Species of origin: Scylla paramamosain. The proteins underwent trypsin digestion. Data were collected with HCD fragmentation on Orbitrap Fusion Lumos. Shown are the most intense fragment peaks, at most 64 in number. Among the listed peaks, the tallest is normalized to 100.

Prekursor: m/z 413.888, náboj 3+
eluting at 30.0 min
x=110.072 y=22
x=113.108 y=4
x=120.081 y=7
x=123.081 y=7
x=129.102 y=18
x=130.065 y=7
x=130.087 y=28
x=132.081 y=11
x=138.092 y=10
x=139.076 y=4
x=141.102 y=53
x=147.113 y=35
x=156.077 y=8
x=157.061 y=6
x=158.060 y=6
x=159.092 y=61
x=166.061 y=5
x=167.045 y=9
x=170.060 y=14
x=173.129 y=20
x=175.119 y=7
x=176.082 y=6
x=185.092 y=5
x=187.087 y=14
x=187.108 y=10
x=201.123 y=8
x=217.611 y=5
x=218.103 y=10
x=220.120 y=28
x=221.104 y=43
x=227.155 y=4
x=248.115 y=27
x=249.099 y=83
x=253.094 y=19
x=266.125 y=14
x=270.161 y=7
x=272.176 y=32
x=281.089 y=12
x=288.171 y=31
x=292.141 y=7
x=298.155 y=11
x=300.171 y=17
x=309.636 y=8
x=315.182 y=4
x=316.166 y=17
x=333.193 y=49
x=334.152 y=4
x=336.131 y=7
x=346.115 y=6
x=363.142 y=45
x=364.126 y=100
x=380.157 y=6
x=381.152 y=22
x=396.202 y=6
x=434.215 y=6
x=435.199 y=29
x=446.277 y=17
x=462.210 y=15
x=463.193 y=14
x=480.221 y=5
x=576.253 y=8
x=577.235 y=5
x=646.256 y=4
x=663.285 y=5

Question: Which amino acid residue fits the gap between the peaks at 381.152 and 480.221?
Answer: Difference 99.069, in line with valine (V) (residue mass 99.068).

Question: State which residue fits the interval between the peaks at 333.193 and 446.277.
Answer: Gap: 113.084 | Match: leucine or isoleucine (L/I) | Residue mass: 113.084

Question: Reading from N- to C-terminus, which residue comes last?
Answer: The residue is lysine (K).

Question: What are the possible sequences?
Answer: QHDVNSILWK
Reliability: very strong

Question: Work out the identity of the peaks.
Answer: 364.126 (b(3)-NH3), 249.099 (b(2)-NH3), 159.092 (imm W), 333.193 (y(2)), 363.142 (b(3)-H2O), 147.113 (y(1)), 272.176 (int(LW-CO)), 130.087 (y(1)-NH3), 248.115 (b(2)-H2O), 110.072 (imm H), 381.152 (b(3)), 173.129 (int(SI-CO)), 253.094 (int(HD)), 129.102 (y(1)-H2O), 316.166 (y(2)-NH3), 446.277 (y(3)), 300.171 (int(LW)), 462.210 (b(4)-H2O), 463.193 (b(4)-NH3), 266.125 (b(2)), 201.123 (int(SI)), 576.253 (b(5)-H2O), 480.221 (b(4)), 663.285 (b(6)-H2O), 577.235 (b(5)-NH3), 315.182 (y(2)-H2O)

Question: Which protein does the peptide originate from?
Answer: Tyrosinase copper-binding domain-containing protein (O3P69_015398, A0AAW0T4D3), residues 35 to 44 (shared; other genes: 3).

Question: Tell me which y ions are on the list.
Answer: y1, y2 and y3.